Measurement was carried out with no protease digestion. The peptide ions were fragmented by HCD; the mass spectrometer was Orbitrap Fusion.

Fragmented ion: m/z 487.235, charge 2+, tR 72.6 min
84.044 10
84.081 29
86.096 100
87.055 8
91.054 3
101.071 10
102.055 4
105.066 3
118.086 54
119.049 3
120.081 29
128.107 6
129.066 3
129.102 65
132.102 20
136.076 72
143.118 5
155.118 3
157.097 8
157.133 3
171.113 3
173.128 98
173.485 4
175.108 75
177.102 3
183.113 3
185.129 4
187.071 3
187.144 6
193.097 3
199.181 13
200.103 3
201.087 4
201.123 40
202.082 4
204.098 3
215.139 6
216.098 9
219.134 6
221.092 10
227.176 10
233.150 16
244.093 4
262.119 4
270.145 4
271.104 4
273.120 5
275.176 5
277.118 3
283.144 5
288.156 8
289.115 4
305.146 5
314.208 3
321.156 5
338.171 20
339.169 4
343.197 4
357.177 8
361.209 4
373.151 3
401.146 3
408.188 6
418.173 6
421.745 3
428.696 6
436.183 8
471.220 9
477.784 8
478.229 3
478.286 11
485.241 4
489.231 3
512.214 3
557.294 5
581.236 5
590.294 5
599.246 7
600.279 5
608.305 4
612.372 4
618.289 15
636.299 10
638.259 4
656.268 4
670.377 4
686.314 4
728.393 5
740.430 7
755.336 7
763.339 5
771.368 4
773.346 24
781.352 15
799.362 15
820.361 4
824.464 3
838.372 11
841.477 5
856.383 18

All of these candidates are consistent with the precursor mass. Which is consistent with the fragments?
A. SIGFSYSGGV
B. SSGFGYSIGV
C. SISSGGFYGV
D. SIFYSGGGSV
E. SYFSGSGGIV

Option C.

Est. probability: 99%
Fragment ions: 86.096 (imm. L/I), 118.086 (y1), 120.081 (imm. F), 136.076 (imm. Y), 157.097 (y2-H2O), 173.128 (a2), 175.108 (y2), 183.113 (b2-H2O), 193.097 (int(YG-CO)), 201.123 (b2), 202.082 (int(SGG)), 221.092 (int(YG)), 262.119 (int(GGF)), 270.145 (b3-H2O), 288.156 (b3), 289.115 (int(SSGG)), 338.171 (y3), 357.177 (b4-H2O), 471.220 (b6-H2O), 478.229 (precursor-H2O(2+)), 485.241 (y4), 489.231 (b6), 608.305 (a7), 618.289 (b7-H2O), 636.299 (b7), 686.314 (y7), 755.336 (y8-H2O), 771.368 (a8), 773.346 (y8), 781.352 (b8-H2O), 799.362 (b8), 838.372 (b9-H2O), 856.383 (b9)
Probable second peptide in the scan: ILSQGLQTL (2+), giving 132.102 (y1), 227.176 (b2), 233.150 (y2), 314.208 (b3), 361.209 (y3), 612.372 (b6), 740.430 (b7), 841.477 (b8)